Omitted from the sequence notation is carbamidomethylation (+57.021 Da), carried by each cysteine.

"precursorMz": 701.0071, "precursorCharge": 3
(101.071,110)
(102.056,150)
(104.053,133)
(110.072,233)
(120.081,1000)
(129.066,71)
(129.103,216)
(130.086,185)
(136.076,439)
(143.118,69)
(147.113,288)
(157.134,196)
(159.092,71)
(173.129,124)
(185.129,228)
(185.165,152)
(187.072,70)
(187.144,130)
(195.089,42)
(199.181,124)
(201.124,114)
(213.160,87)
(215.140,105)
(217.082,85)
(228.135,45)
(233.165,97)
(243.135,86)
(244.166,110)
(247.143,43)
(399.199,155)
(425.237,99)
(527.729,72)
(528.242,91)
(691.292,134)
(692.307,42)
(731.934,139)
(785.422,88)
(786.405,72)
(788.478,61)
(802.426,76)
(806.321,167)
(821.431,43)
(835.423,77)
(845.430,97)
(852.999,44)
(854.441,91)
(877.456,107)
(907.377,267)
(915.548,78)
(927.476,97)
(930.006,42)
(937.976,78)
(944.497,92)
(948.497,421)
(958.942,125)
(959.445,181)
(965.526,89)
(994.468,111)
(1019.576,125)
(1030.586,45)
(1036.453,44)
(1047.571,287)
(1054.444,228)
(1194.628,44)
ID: LAMERLYAVFTDYEHDK 99%
Mods: none
Formula: C95H141N23O29S
Monoisotopic mass: 2099.9986 Da
Mass error: +0.4 ppm
Share of listed intensity explained: 65%
Protein: Polyribonucleotide nucleotidyltransferase 1, mitochondrial (PNPT1, Q8TCS8)
Position in protein: 290-306
Species: Homo sapiens
Observed mass: 2099.999 Da
Peak assignments: imm E at 102.06, imm M at 104.05, imm H at 110.07, imm F at 120.08, y1-H2O at 129.10, y1-NH3 at 130.09, imm Y at 136.08, y1 at 147.11, a2 at 157.13, b2 at 185.13, int TD at 217.08, int VF at 247.14, y3 at 399.20, y8 2+ at 527.73, y4 at 528.24, y5 at 691.29, y6 at 806.32, b7 at 877.46, y7 at 907.38, b8 at 948.50, y15 2+ at 958.94, y15 2+ 13C at 959.45, y16 2+ at 994.47, a9 at 1019.58, y8-H2O at 1036.45, b9 at 1047.57, y8 at 1054.44, b10 at 1194.63

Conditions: Derived from Homo sapiens. Sample details: method: Q Exactive, LC-MS/MS. Protein cleavage by trypsin. Acquired with HCD fragmentation.